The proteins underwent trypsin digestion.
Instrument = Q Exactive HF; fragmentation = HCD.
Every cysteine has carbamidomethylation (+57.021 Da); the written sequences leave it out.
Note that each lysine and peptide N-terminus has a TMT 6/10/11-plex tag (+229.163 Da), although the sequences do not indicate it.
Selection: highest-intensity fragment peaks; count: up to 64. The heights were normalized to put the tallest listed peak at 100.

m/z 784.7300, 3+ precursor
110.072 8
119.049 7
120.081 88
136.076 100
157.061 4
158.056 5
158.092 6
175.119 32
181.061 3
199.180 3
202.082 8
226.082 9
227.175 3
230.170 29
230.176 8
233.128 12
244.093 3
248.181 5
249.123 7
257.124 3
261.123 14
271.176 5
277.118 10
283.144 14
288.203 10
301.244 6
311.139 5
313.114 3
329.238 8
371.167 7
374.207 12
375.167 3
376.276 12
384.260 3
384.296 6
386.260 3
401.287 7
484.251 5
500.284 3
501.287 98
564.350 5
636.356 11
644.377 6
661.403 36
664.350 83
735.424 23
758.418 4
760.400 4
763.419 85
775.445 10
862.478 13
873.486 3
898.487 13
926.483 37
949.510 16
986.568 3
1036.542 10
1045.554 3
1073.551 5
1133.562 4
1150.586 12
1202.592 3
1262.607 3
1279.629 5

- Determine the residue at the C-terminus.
  It is arginine (R).

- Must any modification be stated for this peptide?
  No, there is none to report.

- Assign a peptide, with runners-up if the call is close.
  VGDYVYFENSSSNPYLIR
Certainty: firm

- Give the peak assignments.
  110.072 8 ?
119.049 7 ?
120.081 88 imm F
136.076 100 imm Y
157.061 4 ?
158.056 5 ?
158.092 6 y1-NH3
175.119 32 y1
181.061 3 ?
199.180 3 int(LI-CO)
202.082 8 int(NS)
226.082 9 int(EN-H2O)
227.175 3 int(LI)
230.170 29 intact tag
230.176 8 ?
233.128 12 int(PY-CO)
244.093 3 int(EN)
248.181 5 ?
249.123 7 int(FE-CO)
257.124 3 ?
261.123 14 int(PY)
271.176 5 y2-NH3
277.118 10 int(FE)
283.144 14 int(YF-CO)
288.203 10 y2
301.244 6 a1
311.139 5 int(YF)
313.114 3 ?
329.238 8 b1
371.167 7 ?
374.207 12 int(PYL)
375.167 3 int(NPY)
376.276 12 ?
384.260 3 y3-NH3
384.296 6 ?
386.260 3 b2
401.287 7 y3
484.251 5 ?
500.284 3 ?
501.287 98 b3
564.350 5 y4
636.356 11 a4
644.377 6 y5-NH3
661.403 36 y5
664.350 83 b4
735.424 23 a5
758.418 4 y6-NH3
760.400 4 ?
763.419 85 b5
775.445 10 y6
862.478 13 y7
873.486 3 ?
898.487 13 a6
926.483 37 b6
949.510 16 y8
986.568 3 ?
1036.542 10 y9
1045.554 3 a7
1073.551 5 b7
1133.562 4 y10-NH3
1150.586 12 y10
1202.592 3 b8
1262.607 3 y11-NH3
1279.629 5 y11